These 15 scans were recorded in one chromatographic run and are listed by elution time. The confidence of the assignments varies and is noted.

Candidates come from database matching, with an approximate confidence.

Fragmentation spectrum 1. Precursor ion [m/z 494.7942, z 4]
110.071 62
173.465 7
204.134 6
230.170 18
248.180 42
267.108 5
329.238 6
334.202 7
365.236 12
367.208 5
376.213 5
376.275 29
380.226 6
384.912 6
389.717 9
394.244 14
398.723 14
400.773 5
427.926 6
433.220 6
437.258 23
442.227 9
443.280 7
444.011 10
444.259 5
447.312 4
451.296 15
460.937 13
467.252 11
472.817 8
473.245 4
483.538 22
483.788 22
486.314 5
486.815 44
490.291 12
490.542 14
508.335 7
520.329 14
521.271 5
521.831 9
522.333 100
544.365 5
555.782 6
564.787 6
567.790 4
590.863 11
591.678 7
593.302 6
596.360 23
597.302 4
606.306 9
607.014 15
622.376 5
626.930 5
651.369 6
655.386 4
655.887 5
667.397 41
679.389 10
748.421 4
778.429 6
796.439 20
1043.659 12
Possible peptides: unassigned
Precursor neutral mass: 1975.148 Da

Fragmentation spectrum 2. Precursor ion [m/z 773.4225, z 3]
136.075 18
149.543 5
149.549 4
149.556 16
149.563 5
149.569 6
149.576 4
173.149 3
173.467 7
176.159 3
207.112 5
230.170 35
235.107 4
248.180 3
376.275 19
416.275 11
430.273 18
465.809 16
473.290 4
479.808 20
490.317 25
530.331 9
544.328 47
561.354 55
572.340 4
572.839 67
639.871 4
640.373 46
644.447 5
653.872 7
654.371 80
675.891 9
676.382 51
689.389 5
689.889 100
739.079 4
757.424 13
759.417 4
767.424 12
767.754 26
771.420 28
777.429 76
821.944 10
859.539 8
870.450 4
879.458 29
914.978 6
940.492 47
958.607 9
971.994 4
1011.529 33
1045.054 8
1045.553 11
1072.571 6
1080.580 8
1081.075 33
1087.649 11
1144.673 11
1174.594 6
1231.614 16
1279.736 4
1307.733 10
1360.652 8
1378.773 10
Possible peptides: not identified
Precursor neutral mass: 2317.246 Da

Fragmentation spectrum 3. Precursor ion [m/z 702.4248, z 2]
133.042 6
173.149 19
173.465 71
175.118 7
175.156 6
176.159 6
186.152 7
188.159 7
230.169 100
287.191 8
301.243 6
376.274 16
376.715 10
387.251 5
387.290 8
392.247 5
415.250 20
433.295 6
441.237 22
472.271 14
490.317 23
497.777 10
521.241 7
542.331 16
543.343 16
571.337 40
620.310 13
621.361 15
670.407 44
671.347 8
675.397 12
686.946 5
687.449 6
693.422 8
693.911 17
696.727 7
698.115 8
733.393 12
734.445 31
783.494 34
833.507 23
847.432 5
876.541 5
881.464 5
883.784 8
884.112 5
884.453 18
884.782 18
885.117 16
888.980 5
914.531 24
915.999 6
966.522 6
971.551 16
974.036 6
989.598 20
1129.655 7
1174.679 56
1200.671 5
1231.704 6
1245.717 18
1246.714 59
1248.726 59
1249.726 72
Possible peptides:
1. (tmt)-GQGVVLM(cam)GK(tmt) (70%)
Precursor neutral mass: 1402.835 Da
Peak assignments:
m/z 230.169: intact tag
m/z 287.191: b1
m/z 376.274: y1
m/z 387.251: a2
m/z 415.250: b2
m/z 433.295: y2
m/z 472.271: b3
m/z 543.343: a4
m/z 571.337: b4
m/z 621.361: y3
m/z 670.407: b5
m/z 693.422: p-H2O++
m/z 693.911: p-NH3++
m/z 734.445: y4
m/z 783.494: b6
m/z 833.507: y5
m/z 971.551: b7
m/z 989.598: y7

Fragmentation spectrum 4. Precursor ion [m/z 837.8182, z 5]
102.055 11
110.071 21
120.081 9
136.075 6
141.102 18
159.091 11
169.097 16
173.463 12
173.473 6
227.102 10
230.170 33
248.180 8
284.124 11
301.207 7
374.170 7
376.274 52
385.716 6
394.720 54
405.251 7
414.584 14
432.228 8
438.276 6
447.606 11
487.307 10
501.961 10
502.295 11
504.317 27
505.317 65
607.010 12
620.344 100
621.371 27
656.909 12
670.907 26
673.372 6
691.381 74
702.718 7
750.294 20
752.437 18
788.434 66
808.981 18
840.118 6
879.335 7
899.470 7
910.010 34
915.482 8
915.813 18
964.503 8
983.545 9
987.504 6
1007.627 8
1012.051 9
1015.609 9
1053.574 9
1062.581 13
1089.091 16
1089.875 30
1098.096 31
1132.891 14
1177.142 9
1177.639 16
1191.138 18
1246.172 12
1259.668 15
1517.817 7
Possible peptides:
1. (tmt)-AFTTK(tmt)PHVYISDFGTAWHPEFSSSDEPADEK(tmt) at M+1 (99%)
Chemical formula: C183[13C]12H282N41[15N]3O58 | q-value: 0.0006 | Precursor neutral mass: 4184.055 Da (M+1 peak)
Peak assignments:
m/z 102.055: Imm-E
m/z 110.071: Imm-H
m/z 120.081: Imm-F
m/z 136.075: Imm-Y
m/z 141.102: int. PA-CO
m/z 159.091: Imm-W
m/z 169.097: int. PA
m/z 227.102: int. PE
m/z 230.170: intact tag
m/z 284.124: int. PAD
m/z 301.207: b1
m/z 374.170: int. PEF
m/z 376.274: y1
m/z 385.716: y5-H2O++
m/z 394.720: y5++
m/z 414.584: b7+++
m/z 447.606: b8+++
m/z 487.307: y2-H2O
m/z 501.961: b9+++
m/z 502.295: b9+++ isotope
m/z 504.317: b5++
m/z 505.317: y2
m/z 607.010: b12+++
m/z 620.344: y3
m/z 621.371: b7++
m/z 670.907: b8++
m/z 673.372: y4-H2O
m/z 691.381: y4
m/z 752.437: b9++
m/z 788.434: y5
m/z 808.981: b10++
m/z 840.118: b18+++
m/z 899.470: y6-H2O
m/z 910.010: b12++
m/z 915.482: b20+++
m/z 915.813: b20+++ isotope
m/z 964.503: b21+++
m/z 983.545: b13++
m/z 1007.627: b5
m/z 1012.051: b14++
m/z 1053.574: b15-H2O++
m/z 1062.581: b15++
m/z 1089.091: b16-H2O++
m/z 1089.875: b25+++
m/z 1098.096: b16++
m/z 1132.891: b26+++
m/z 1191.138: b17++
m/z 1259.668: b18++

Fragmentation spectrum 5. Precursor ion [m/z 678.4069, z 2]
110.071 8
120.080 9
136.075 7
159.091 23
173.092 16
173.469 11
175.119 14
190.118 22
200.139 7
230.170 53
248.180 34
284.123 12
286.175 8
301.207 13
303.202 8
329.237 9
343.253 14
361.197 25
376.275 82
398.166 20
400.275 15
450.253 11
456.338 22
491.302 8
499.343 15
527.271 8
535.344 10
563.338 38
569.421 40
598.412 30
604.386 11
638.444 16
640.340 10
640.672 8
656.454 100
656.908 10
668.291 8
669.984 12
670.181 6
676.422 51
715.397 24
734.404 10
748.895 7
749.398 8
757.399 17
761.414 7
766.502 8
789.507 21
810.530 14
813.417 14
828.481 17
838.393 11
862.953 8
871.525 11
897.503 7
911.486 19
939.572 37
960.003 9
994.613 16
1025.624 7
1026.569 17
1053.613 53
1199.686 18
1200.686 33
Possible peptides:
1. (tmt)-VGLVPAVEWR at M+1 (80%)
Precursor neutral mass: 1354.799 Da (M+1 peak)
Peak assignments:
m/z 159.091: Imm-W
m/z 175.119: y1
m/z 230.170: intact tag
m/z 329.237: b1
m/z 361.197: y2
m/z 499.343: b3
m/z 598.412: b4
m/z 757.399: y6
m/z 766.502: b6
m/z 994.613: b8
m/z 1026.569: y9

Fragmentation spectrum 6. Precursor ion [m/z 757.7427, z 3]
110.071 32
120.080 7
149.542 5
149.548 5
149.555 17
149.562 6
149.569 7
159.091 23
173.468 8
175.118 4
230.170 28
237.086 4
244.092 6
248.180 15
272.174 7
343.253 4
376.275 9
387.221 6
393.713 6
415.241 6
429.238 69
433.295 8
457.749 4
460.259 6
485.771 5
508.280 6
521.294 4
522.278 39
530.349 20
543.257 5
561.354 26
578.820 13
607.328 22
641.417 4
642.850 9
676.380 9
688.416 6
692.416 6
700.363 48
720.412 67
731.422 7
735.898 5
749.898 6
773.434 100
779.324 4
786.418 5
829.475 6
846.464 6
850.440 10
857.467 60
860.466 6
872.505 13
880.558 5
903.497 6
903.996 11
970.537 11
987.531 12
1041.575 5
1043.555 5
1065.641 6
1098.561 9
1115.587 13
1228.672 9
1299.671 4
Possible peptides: no confident match
Precursor neutral mass: 2270.206 Da

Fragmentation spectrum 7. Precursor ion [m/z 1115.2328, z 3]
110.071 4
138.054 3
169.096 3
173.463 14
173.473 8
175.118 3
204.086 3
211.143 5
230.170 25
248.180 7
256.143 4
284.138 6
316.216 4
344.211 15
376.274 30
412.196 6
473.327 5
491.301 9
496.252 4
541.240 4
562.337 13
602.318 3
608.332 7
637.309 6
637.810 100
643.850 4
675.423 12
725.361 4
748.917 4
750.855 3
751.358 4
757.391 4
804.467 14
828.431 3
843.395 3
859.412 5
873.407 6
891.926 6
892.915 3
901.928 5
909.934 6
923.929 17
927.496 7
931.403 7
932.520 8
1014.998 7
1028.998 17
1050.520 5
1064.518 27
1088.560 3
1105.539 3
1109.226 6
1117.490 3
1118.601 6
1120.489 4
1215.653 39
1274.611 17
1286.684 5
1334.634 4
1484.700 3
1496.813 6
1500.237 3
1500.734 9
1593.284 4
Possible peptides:
1. (tmt)-NPSC(cam)FRPADPESGTTPLAPWQELADK(tmt) at M+1 (99%)
Chemical formula: C142[13C]8H230N36[15N]2O46S | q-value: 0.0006 | Precursor neutral mass: 3342.677 Da (M+1 peak)
Peak assignments:
m/z 169.096: int. PA
m/z 211.143: int. PL
m/z 230.170: intact tag
m/z 256.143: int. PW-CO
m/z 284.138: int. PW
m/z 316.216: a1
m/z 344.211: b1
m/z 376.274: y1
m/z 412.196: int. PWQ
m/z 491.301: y2
m/z 496.252: b6++
m/z 541.240: int. PWQE
m/z 562.337: y3
m/z 608.332: y8++
m/z 637.810: b9++
m/z 643.850: y9++
m/z 675.423: y4
m/z 725.361: int. PWQELA
m/z 748.917: y11++
m/z 750.855: b11++
m/z 751.358: b11++ isotope
m/z 804.467: y5
m/z 873.407: b14++
m/z 923.929: b15++
m/z 932.520: y6
m/z 1028.998: b17++
m/z 1064.518: b18++
m/z 1109.226: p-NH3+++
m/z 1118.601: y7
m/z 1215.653: y8
m/z 1274.611: b9
m/z 1286.684: y9
m/z 1334.634: b22++
m/z 1496.813: y11
m/z 1500.237: y25++
m/z 1500.734: y25++ isotope

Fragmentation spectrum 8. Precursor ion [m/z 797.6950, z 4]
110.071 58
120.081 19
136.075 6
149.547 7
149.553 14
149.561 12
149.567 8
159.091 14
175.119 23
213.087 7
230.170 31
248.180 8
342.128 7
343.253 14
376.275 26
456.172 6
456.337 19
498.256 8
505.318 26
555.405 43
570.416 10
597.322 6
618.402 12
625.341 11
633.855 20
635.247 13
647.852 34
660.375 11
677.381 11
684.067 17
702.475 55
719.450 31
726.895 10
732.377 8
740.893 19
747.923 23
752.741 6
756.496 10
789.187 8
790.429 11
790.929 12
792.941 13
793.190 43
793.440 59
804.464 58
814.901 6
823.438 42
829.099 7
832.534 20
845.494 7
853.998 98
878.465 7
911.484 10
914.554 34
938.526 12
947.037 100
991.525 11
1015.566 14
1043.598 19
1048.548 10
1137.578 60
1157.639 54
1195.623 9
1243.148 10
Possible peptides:
1. (tmt)-LLVFPDENHWVLK(tmt)PENSLVWHR at M+1 (99%)
Chemical formula: C145[13C]8H230N36[15N]2O36 | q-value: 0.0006 | Precursor neutral mass: 3186.751 Da (M+1 peak)
Peak assignments:
m/z 110.071: Imm-H
m/z 120.081: Imm-F
m/z 159.091: Imm-W
m/z 175.119: y1
m/z 213.087: int. PD
m/z 230.170: intact tag
m/z 342.128: int. PDE
m/z 343.253: b1
m/z 456.172: int. PDEN
m/z 456.337: b2
m/z 498.256: y3
m/z 555.405: b3
m/z 570.416: int. VLK(tmt)
m/z 597.322: y4
m/z 647.852: b9++
m/z 677.381: y14+++
m/z 684.067: b13+++
m/z 702.475: b4
m/z 732.377: b10-NH3++
m/z 740.893: b10++
m/z 747.923: y10++
m/z 756.496: int. WVLK(tmt)
m/z 790.429: b11++
m/z 790.929: b11++ isotope
m/z 792.941: p-H2O++++
m/z 793.190: p-NH3++++
m/z 793.440: p-NH3++++ isotope
m/z 804.464: y11++
m/z 829.099: y18+++
m/z 853.998: y12++
m/z 911.484: y7
m/z 914.554: b6
m/z 938.526: y13-NH3++
m/z 947.037: y13++
m/z 1015.566: y14++
m/z 1043.598: b7
m/z 1137.578: y9
m/z 1157.639: b8
m/z 1243.148: y18++

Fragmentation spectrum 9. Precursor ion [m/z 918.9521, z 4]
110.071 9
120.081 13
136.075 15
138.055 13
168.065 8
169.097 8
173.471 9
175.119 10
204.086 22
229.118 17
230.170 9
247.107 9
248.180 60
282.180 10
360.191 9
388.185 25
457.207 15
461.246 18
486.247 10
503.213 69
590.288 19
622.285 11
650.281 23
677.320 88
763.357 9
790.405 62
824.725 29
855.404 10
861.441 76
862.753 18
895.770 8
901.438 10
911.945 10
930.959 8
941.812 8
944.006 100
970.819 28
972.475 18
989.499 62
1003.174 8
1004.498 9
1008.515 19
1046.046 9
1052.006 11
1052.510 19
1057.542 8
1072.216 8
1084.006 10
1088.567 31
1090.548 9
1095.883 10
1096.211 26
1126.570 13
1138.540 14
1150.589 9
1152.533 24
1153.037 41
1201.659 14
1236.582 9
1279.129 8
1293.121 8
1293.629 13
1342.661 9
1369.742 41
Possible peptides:
1. (tmt)-Q(-nh3)YLDFLSAYSAVNQGHC(cam)HPALVQALSEQASR (25%)
Precursor neutral mass: 3671.779 Da
Peak assignments:
m/z 110.071: Imm-H
m/z 120.081: Imm-F
m/z 136.075: Imm-Y
m/z 169.097: int. PA
m/z 175.119: y1
m/z 229.118: int. LD
m/z 230.170: intact tag
m/z 282.180: int. PAL
m/z 461.246: y4
m/z 590.288: y5
m/z 677.320: y6
m/z 790.405: y7
m/z 824.725: b20+++
m/z 861.441: y8
m/z 930.959: y17++
m/z 972.475: y9-NH3
m/z 989.499: y9
m/z 1052.006: y19++
m/z 1052.510: y19++ isotope
m/z 1084.006: b17++
m/z 1088.567: y10
m/z 1150.589: b8
m/z 1152.533: b18++
m/z 1153.037: b18++ isotope
m/z 1201.659: y11
m/z 1236.582: b20++
m/z 1293.121: b21++
m/z 1293.629: b21++ isotope
m/z 1342.661: b22++
m/z 1369.742: y13

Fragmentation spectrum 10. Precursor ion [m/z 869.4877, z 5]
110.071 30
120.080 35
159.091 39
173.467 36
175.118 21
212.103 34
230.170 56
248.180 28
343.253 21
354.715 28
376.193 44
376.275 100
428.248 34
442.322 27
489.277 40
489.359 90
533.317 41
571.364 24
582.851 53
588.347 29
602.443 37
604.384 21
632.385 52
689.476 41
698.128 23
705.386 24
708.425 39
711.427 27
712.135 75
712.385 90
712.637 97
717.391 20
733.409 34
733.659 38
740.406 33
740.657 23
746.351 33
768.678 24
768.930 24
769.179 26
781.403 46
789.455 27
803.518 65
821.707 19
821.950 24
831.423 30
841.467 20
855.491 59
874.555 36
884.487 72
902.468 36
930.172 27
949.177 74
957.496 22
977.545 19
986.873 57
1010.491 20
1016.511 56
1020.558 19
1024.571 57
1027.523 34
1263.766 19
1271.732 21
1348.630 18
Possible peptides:
1. (tmt)-IVPPNK(tmt)DEK(tmt)EPWSWGAEHGILPNWANSLIK(tmt) at M+1 (95%)
Chemical formula: C191[13C]16H317N45[15N]4O52 | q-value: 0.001 | Precursor neutral mass: 4342.402 Da (M+1 peak)
Peak assignments:
m/z 110.071: Imm-H
m/z 159.091: Imm-W
m/z 230.170: intact tag
m/z 343.253: b1
m/z 376.275: y1
m/z 428.248: int. NSLI
m/z 442.322: b2
m/z 489.359: y2
m/z 602.443: y3
m/z 689.476: y4
m/z 712.385: y17+++
m/z 803.518: y5
m/z 841.467: b16+++
m/z 874.555: y6
m/z 884.487: b17+++
m/z 930.172: b18+++
m/z 949.177: b19+++
m/z 986.873: b20+++
m/z 1024.571: b21+++
m/z 1271.732: y9

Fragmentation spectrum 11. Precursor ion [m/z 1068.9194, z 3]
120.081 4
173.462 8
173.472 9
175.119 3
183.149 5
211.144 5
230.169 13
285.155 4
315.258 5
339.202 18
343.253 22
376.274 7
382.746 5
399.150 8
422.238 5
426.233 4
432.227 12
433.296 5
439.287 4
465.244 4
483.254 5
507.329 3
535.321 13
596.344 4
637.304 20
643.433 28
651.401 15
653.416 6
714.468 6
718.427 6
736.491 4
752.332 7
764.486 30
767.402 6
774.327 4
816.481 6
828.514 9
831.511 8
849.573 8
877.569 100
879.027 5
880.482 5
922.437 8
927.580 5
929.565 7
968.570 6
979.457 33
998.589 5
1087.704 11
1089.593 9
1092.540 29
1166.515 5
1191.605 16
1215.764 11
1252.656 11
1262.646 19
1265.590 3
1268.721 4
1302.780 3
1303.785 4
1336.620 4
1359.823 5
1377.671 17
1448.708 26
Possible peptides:
1. (tmt)-LPPNLLPLQSGIGNIAN(deam)AVIGGLDNSNFR (90%)
Chemical formula: C140[13C]4H235N38[15N]O43 | Precursor neutral mass: 3203.736 Da
Peak assignments:
m/z 120.081: Imm-F
m/z 175.119: y1
m/z 183.149: int. LP-CO
m/z 211.144: int. LP
m/z 230.169: intact tag
m/z 285.155: int. IGN
m/z 315.258: a1
m/z 339.202: int. PLQ
m/z 343.253: b1
m/z 422.238: int. PPNL
m/z 426.233: int. PLQS
m/z 483.254: int. PLQSG
m/z 535.321: int. PPNLL
m/z 637.304: y5
m/z 651.401: b4
m/z 736.491: a5
m/z 752.332: y6
m/z 764.486: b5
m/z 849.573: a6
m/z 877.569: b6
m/z 922.437: y8
m/z 979.457: y9
m/z 1087.704: b8
m/z 1092.540: y10
m/z 1191.605: y11
m/z 1215.764: b9
m/z 1262.646: y12
m/z 1359.823: b11
m/z 1377.671: y13
m/z 1448.708: y14

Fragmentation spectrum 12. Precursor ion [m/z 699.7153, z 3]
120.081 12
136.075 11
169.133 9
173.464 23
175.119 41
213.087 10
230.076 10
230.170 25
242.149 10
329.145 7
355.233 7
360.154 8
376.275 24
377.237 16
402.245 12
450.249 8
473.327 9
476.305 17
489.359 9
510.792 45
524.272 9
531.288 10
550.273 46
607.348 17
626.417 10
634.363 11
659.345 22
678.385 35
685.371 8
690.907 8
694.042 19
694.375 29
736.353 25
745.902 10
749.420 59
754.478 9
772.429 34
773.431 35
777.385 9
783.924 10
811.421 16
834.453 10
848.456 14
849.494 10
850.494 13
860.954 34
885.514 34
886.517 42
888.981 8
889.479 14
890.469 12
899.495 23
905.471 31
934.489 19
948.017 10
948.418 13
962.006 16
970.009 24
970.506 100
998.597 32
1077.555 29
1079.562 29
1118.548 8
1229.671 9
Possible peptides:
1. (tmt)-FVMAAVNDIIIQENLR plus a sodium ion in place of a proton (+21.982 Da), site not determined (90%)
Precursor neutral mass: 2096.124 Da
Peak assignments:
m/z 120.081: Imm-F
m/z 175.119: y1
m/z 230.170: intact tag
m/z 242.149: int. AAV
m/z 355.233: int. IIQ
m/z 377.237: b1
m/z 402.245: y3
m/z 476.305: b2
m/z 531.288: y4
m/z 607.348: b3
m/z 659.345: y5
m/z 678.385: b4
m/z 694.042: p-NH3+++
m/z 694.375: p-NH3+++ isotope
m/z 745.902: y13++
m/z 749.420: b5
m/z 772.429: y6
m/z 811.421: y14++
m/z 860.954: y15++
m/z 885.514: y7
m/z 998.597: y8

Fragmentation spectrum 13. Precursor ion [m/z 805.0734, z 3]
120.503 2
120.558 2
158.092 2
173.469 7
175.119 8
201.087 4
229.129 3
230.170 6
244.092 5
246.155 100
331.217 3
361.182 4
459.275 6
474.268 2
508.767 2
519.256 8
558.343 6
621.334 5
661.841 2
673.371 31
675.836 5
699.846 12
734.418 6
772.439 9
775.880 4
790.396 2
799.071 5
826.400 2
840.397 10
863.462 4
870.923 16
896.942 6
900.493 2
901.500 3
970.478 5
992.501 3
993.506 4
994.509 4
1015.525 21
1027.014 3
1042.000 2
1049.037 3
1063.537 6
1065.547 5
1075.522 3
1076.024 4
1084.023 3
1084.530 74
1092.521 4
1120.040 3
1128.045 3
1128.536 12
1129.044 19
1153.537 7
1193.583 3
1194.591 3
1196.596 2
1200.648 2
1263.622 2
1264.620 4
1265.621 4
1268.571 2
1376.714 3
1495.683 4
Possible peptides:
1. (tmt)-TQVDVQDIAEAEELFLDAR plus a sodium ion in place of a proton (+21.982 Da), site not determined (90%)
Precursor neutral mass: 2412.198 Da
Peak assignments:
m/z 158.092: y1-NH3
m/z 175.119: y1
m/z 201.087: int. AE
m/z 229.129: y2-NH3
m/z 230.170: intact tag
m/z 244.092: int. QD
m/z 246.155: y2
m/z 331.217: b1
m/z 361.182: y3
m/z 459.275: b2
m/z 474.268: y4
m/z 558.343: b3
m/z 621.334: y5
m/z 673.371: b4
m/z 699.846: y12++
m/z 734.418: y6
m/z 772.439: b5
m/z 799.071: p-H2O+++
m/z 863.462: y7
m/z 870.923: y15++
m/z 900.493: b6
m/z 992.501: y8
m/z 1015.525: b7
m/z 1042.000: y18++
m/z 1063.537: y9
m/z 1268.571: y11-NH3

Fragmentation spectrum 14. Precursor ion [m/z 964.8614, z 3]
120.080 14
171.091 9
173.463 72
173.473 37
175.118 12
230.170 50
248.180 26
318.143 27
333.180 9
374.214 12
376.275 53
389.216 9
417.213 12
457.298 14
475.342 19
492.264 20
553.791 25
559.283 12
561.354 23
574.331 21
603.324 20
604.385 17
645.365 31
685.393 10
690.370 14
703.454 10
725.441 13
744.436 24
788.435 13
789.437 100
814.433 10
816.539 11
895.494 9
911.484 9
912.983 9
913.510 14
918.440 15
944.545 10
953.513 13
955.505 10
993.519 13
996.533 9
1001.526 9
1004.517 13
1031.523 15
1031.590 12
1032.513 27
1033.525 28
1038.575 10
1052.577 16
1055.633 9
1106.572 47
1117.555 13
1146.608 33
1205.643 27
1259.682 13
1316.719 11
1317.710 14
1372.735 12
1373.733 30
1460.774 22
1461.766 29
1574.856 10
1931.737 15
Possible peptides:
1. (tmt)-LM(ox)AEVPYGVLLSGGLDSSLVASIAQR at M+1 (99%)
Chemical formula: C125[13C]4H216N31[15N]O40S | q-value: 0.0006 | Precursor neutral mass: 2891.562 Da (M+1 peak)
Peak assignments:
m/z 175.118: y1
m/z 230.170: intact tag
m/z 318.143: int. PYG
m/z 374.214: y3
m/z 417.213: int. VPYG
m/z 574.331: y5
m/z 645.365: y6
m/z 690.370: b4
m/z 725.441: b5-CH4SO
m/z 744.436: y7
m/z 789.437: b5
m/z 913.510: y19-NH3++
m/z 944.545: y9
m/z 1031.590: y10
m/z 1106.572: b8
m/z 1146.608: y11
m/z 1205.643: b9
m/z 1259.682: y12
m/z 1316.719: y13
m/z 1373.733: y14
m/z 1460.774: y15
m/z 1461.766: y15 isotope

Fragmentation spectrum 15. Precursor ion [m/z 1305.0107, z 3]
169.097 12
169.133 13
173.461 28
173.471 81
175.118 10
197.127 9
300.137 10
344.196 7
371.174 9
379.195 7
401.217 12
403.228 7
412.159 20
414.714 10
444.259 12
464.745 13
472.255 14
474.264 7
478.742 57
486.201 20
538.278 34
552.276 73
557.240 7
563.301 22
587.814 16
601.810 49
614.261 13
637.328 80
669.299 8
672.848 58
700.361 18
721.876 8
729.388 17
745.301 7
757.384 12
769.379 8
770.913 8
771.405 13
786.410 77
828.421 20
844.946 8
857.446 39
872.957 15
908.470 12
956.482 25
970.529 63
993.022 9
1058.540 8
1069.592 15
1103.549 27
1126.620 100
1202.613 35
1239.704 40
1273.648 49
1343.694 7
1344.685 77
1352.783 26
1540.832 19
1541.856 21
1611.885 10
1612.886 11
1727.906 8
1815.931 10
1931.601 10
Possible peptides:
1. (tmt)-FADHGAQFVAAPVFGAPAMADAGMLIGVLAGPSAAVER at M+1 (99%)
Chemical formula: C174[13C]4H276N45[15N]O49S2 | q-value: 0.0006 | Precursor neutral mass: 3912.010 Da (M+1 peak)
Peak assignments:
m/z 169.097: int. AP
m/z 169.133: int. PV-CO
m/z 175.118: y1
m/z 197.127: int. PV
m/z 300.137: int. PAM
m/z 344.196: int. PVF
m/z 371.174: int. APAM
m/z 379.195: b5++
m/z 401.217: int. PVFG
m/z 403.228: y3
m/z 414.714: b6++
m/z 472.255: int. PVFGA
m/z 474.264: y4
m/z 478.742: b7++
m/z 486.201: int. PAMAD
m/z 552.276: b8++
m/z 557.240: int. PAMADA
m/z 563.301: b3
m/z 601.810: b9++
m/z 637.328: b10++
m/z 672.848: b11++
m/z 700.361: b4
m/z 729.388: y7
m/z 757.384: b5
m/z 769.379: y8-NH3
m/z 770.913: b13++
m/z 786.410: y8
m/z 828.421: b6
m/z 857.446: y9
m/z 872.957: b15++
m/z 908.470: b16++
m/z 956.482: b7
m/z 970.529: y10
m/z 1069.592: y11
m/z 1103.549: b8
m/z 1126.620: y12
m/z 1202.613: b9
m/z 1239.704: y13
m/z 1273.648: b10
m/z 1344.685: b11
m/z 1352.783: y14
m/z 1611.885: y17
m/z 1612.886: y17 isotope
m/z 1815.931: b16

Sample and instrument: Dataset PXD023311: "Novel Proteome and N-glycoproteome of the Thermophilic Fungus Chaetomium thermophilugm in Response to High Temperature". Biological source: Thermochaetoides thermophila. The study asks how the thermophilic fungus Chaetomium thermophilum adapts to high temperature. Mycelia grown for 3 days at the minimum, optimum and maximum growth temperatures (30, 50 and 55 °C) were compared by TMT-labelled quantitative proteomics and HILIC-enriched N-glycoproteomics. Experimental condition: strain: CGMCC 3.17990; material: mycelium; medium: CCM medium; time: 3 days growth; temperature: 30, 50 and 55 °C mixed in one TMT set; fraction: 2. Proteolysis: trypsin. The peptide ions were fragmented by HCD; the mass spectrometer was Q Exactive Plus.